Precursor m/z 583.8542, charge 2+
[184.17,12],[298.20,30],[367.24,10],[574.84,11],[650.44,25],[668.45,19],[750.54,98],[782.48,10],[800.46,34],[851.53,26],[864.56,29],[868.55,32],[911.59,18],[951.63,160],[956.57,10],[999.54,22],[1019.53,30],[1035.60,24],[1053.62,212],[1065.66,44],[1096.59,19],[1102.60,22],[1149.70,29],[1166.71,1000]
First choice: IPRPLSSAGRL
Confidence in the match: 90%
PTMs: none; Elemental formula: C51H91N17O14; Intensity explained: 15%; Bonds covered: 4 of 10; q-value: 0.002; Protein: Deoxyuridine 5'-triphosphate nucleotidohydrolase, mitochondrial (DUT, P33316); Residues: 53-63; Protein's organism: Homo sapiens; Neutral mass: 1165.694 Da
Fragment annotation: y8 at 800.46, y9 at 956.57, y10 at 1053.62, b3 at 367.24, b10 at 1035.60

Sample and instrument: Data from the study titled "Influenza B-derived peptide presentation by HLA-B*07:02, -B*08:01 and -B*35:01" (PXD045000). Source species: Homo sapiens. Experimental condition: strain: C1R.B*07:02; material: B-lymphoblastoid cells; genotype: transfected with HLA-B*07:02; treatment: uninfected; extract: HLA class I peptides immunopurified with W6/32 antibody; fraction: pool 6. Was there a digestion step? No, the peptides were measured without protease treatment. Which instrument? Q Exactive.